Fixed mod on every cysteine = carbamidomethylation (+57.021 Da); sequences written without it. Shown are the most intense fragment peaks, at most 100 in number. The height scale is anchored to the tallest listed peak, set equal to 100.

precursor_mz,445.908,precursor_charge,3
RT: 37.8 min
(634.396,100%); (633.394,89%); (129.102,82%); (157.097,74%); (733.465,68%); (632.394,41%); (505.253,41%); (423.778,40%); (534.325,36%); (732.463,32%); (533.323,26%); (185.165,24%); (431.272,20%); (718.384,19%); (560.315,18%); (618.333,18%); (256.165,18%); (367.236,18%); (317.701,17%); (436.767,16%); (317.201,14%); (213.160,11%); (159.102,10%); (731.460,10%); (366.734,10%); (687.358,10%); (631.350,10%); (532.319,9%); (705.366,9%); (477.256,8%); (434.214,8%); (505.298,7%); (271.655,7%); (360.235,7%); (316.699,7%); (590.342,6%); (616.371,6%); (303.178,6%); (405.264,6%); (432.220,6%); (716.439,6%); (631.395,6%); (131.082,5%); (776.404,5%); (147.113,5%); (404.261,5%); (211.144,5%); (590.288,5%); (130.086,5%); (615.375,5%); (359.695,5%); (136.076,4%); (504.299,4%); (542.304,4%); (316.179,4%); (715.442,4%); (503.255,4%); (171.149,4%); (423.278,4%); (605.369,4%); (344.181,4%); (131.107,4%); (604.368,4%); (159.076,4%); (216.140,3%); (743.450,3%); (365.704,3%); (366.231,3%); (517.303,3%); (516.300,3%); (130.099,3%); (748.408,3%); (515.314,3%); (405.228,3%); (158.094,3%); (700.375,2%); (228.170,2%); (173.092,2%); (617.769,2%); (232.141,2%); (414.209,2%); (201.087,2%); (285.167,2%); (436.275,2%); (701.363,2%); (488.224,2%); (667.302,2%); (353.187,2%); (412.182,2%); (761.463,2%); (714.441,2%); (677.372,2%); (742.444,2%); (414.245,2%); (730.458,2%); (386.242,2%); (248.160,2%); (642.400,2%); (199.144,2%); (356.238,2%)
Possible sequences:
  (carb)-RAYALSAEAGRK (confidence 0.55)
  something unlisted (confidence 0.45)
Annotation:
y1: 147.113
y3: 360.235
y4: 431.272
y4(2+): 216.140
y5: 560.315
y6: 631.350
y6(2+): 316.179
y7: 718.384
y7(2+): 359.695
b3: 434.214
b4: 505.253
b5: 618.333
b6: 705.366
b6(2+): 353.187
b7: 776.404
y1-18: 129.102
y1-17: 130.086
y4-17: 414.245
y5-18: 542.304
y5-18(2+): 271.655
y7-18: 700.375
y7-17: 701.363
b4-17: 488.224
b6-18: 687.358
b6-18(2+): 344.181
a4: 477.256
a5: 590.342
a6: 677.372
a7: 748.408
immonium Y: 136.076

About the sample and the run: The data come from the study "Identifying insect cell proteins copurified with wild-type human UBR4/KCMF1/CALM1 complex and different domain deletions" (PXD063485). Species of origin: Trichoplusia ni. Experimental condition: strain: High Five cells; material: purified recombinant human UBR4/KCMF1/CALM1 complex with copurified insect proteins; extract: HisTrap affinity and size-exclusion purification. Cleaved with trypsin. How were the spectra acquired? On Orbitrap Exploris 480, using HCD.